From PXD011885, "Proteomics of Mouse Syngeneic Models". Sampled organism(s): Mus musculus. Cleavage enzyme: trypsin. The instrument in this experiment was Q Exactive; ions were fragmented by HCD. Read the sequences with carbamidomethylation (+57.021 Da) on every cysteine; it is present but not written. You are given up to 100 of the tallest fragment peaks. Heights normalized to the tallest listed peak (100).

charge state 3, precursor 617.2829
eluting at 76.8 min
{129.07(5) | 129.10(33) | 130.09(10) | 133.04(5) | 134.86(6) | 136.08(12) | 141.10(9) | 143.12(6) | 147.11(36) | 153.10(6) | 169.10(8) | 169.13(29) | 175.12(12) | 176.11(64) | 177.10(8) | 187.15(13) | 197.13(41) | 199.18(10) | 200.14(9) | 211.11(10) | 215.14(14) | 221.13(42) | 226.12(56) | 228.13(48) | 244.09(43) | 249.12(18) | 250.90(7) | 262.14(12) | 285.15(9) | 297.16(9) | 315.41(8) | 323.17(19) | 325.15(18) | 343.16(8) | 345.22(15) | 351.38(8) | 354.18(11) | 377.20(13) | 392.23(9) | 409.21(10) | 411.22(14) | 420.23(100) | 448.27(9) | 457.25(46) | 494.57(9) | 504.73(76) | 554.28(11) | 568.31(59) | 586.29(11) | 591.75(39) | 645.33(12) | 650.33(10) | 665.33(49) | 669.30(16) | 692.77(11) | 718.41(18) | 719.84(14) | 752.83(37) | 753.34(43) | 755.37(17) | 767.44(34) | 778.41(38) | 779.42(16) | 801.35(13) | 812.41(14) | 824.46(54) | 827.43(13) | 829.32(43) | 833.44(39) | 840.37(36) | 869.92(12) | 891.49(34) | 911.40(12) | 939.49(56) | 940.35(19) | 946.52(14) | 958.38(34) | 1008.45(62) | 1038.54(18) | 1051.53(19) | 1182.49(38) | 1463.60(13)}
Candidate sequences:
* FTPPPQPQQCMEFDK | 99%
PTMs: only the fixed ones
Elemental formula: C82H120N20O25S2
Precursor mass error: +5.1 ppm
Bond coverage: 8 of 14
Organism: Mus musculus
Order taken from the database: F1-T2, P4-Q6, P7-Q9, M11-E12
Annotation:
m/z 147.11: y1+
m/z 262.14: y2+
m/z 409.21: y3+
m/z 669.30: y5+
m/z 829.32: y6+
m/z 1182.49: y9+
m/z 591.75: y9++
m/z 752.83: y12++
m/z 801.35: y13++
m/z 249.12: b2+
m/z 129.10: y1-H2O+
m/z 130.09: y1-NH3+
m/z 940.35: y7-NH3+
m/z 650.33: b6-H2O+
m/z 221.13: a2+
m/z 133.04: immonium C(cam)
m/z 753.34: y12++ isotope
Probable co-eluting peptide: VPVDGPPIDIGR, 2+, precursor 617.84. Ions: y1+ 175.12, b2+ 197.13, y3+ 345.22, b4+ 411.22, y7+ 767.44, y8+ 824.46, y9+ 939.49